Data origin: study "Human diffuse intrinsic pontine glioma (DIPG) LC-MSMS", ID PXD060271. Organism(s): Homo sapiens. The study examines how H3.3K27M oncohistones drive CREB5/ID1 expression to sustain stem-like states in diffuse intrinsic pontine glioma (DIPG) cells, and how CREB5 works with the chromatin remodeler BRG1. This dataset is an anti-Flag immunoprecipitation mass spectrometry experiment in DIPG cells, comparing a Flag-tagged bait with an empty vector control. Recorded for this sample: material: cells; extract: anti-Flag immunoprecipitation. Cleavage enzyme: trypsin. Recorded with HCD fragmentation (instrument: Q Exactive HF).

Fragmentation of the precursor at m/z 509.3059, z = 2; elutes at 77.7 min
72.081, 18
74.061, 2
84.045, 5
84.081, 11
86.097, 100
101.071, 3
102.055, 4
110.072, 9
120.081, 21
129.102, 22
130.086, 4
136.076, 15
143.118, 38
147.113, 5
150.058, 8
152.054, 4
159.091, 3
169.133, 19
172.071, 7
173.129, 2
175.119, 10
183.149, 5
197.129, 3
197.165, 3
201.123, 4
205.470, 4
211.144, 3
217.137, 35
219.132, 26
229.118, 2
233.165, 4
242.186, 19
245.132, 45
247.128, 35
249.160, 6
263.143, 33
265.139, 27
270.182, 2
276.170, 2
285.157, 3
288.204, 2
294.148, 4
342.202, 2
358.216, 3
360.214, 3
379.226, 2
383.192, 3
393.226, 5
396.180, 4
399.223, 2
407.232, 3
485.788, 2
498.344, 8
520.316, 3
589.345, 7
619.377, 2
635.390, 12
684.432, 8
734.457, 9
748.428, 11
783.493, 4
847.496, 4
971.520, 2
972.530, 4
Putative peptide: [Carbamidomethyl]-IVEVLLM[Oxidation]K - 0.75; else none of these - 0.25
Assignments:
147.113 → y1+
294.148 → y2+
407.232 → y3+
520.316 → y4+
748.428 → y6+
847.496 → y7+
270.182 → b2+
399.223 → b3+
129.102 → y1-H2O+
130.086 → y1-NH3+
684.432 → y6-CH4SO+
783.493 → y7-CH4SO+
143.118 → a1+
242.186 → a2+
342.202 → internal EVL
72.081 → V immonium
84.045 → E-H2O immonium
84.081 → K-NH3 immonium
86.097 → L/I immonium
102.055 → E immonium